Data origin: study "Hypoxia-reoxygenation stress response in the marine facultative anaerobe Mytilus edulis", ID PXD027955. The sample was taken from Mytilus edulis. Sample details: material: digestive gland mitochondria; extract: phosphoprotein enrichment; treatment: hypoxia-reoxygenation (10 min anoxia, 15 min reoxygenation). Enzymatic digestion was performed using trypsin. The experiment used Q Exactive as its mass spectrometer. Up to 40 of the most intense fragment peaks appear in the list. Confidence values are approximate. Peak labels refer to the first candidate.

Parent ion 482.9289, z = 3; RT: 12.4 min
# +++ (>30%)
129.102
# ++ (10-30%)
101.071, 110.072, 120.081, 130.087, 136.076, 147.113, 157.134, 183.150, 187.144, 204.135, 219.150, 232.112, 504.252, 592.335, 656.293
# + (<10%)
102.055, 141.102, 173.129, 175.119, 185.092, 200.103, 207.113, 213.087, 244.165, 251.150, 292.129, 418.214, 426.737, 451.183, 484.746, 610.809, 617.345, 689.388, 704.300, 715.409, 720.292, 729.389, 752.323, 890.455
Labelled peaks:
147.11: y1
204.14: y2
592.34: y6
729.39: y7
129.10: y1-H2O
130.09: y1-NH3
484.75: y9-NH3²⁺
141.10: b3-H2O²⁺
101.07: immonium Q
110.07: immonium H
136.08: immonium Y
Peptide call: KVAYQQHSSTLGK 90%
Mods: none
Calculated monoisotopic mass: 1445.7627 Da
Backbone bonds with an ion: 4 of 12
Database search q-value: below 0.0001
Protein: Septin (MEDL_22122, A0A8S3RF37)
Protein positions: 395-407
Species: Mytilus edulis
Observed mass: 1445.765 Da